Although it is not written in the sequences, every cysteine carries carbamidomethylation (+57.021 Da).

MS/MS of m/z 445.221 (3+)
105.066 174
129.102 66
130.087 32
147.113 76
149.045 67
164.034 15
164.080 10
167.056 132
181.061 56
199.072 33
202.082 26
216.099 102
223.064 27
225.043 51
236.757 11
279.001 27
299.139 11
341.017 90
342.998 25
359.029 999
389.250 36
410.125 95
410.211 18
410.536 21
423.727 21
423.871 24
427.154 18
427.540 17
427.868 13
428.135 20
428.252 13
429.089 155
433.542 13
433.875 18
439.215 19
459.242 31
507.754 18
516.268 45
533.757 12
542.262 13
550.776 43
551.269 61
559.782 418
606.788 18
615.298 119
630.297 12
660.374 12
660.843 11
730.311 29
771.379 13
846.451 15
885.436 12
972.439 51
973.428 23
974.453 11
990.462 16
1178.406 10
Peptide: SQSNAADRDNKK
Confidence in the match: confident
Also possible: none found
PTMs: none
Formula: C51H88N20O22
Theoretical neutral mass: 1332.6382 Da
Backbone bonds with an ion: 7 of 11
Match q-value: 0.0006
Organism: Saccharomyces cerevisiae
Measured neutral mass: 1332.641 Da
Order not shown by the fragments: S1-Q2, A6-D7, R8-D9, N10-K11
Labelled peaks: 559.782 -> y10++, 615.298 -> y11-NH3++, 216.099 -> b2, 147.113 -> y1, 129.102 -> y1-H2O, 551.269 -> y10-NH3++, 516.268 -> y9++, 550.776 -> y10-H2O++, 389.250 -> y3, 199.072 -> b2-NH3, 130.087 -> y1-NH3, 459.242 -> y8++, 423.727 -> y7++, 439.215 -> p-H2O+++, 507.754 -> y9-NH3++, 846.451 -> y7, 660.374 -> y5

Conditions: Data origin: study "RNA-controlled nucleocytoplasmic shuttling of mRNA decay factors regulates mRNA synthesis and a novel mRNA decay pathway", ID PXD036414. The sample material stems from Saccharomyces cerevisiae. Sample conditions: treatment: anti-FLAG pull-down (bait Xrn1-FLAG); extract: SDS-PAGE in-gel tryptic digest. Digest: trypsin. Tandem mass spectra were obtained on Q Exactive by means of HCD fragmentation.